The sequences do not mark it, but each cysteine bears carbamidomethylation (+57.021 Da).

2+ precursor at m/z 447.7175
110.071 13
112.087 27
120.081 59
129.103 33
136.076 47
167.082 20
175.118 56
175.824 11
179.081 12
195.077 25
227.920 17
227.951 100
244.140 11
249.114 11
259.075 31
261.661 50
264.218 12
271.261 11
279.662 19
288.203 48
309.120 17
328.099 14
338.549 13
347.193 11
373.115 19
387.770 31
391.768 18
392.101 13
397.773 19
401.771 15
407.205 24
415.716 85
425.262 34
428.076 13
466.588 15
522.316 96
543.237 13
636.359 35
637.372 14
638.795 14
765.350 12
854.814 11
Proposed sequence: (-17.03)-QM(+15.99)NPHIR (high)
Modified residues: cyclisation to pyroglutamate on the N-terminus and oxidation on M2 | Calculated monoisotopic mass: 893.4178 Da | Mass error: +3.0 ppm | Bonds covered: 5 of 6 | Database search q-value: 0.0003 | Neutral mass: 893.420 Da | Residues whose order the peaks leave open: Q1-M2
Interpreted peaks: y1 = 175.118, y2 = 288.203, y3 = 425.262, y4 = 522.316, y4 2+ = 261.661, y5 = 636.359, b2 = 259.075, b3 = 373.115, b2-CH4SO = 195.077, b3-CH4SO = 309.120, precursor-CH4SO 2+ = 415.716, H immonium = 110.071, R-NH3 immonium = 112.087

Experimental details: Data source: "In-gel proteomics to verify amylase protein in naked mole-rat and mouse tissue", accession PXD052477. The study's record names Mus musculus and Heterocephalus glaber. Sample details: extract: in-gel tryptic digest. Enzyme used for proteolysis: trypsin. Instrument: Orbitrap Exploris 480, HCD.